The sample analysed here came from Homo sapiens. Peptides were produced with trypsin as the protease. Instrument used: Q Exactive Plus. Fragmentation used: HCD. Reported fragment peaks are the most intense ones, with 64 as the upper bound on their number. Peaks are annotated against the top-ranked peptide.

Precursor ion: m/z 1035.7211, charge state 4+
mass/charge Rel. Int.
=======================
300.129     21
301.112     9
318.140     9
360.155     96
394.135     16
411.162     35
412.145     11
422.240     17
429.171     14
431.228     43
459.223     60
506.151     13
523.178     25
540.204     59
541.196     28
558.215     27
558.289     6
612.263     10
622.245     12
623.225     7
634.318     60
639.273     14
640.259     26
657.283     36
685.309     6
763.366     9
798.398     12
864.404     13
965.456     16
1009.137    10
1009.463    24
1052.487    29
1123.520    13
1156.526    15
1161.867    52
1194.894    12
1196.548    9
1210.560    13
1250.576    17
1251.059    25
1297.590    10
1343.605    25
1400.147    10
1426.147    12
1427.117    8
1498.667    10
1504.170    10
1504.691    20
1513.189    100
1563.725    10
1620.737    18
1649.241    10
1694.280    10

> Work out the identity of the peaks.
y3 (422.240); y5 (634.318); y6 (763.366); y7 (864.404); y8 (965.456); y9 (1052.487); y10 (1123.520); y11 (1210.560); y12 (1297.590); y14 (1498.667); y22++ (1250.576); y23++ (1343.605); y24++ (1400.147); y26++ (1513.189); y26+++ (1009.137); y30+++ (1161.867); y31+++ (1194.894); b3 (301.112); b4 (429.171); b5 (558.215); b6 (657.283); y26-H2O++ (1504.170); y26-NH3++ (1504.691); b4-H2O (411.162); b4-NH3 (412.145); b5-H2O (540.204); b5-NH3 (541.196); b6-H2O (639.273); b6-NH3 (640.259); GNQ internal (300.129); PFD internal (360.155); VPFD internal (459.223); y26+++ M+1 (1009.463)

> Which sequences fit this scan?
EGNQEVPFDVPELWYEDEKHSLNSSSASTTEPDFQK, 0.99

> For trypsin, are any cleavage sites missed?
Yes, 1: after K19.

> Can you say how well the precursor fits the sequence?
The deviation from the calculated m/z of 1035.7212 is -0.1 ppm.

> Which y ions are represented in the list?
y3, y5, y6, y7, y8, y9, y10, y11, y12, y14, y22, y23, y24, y26, y30 and y31.

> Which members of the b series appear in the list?
b3, b4, b5 and b6.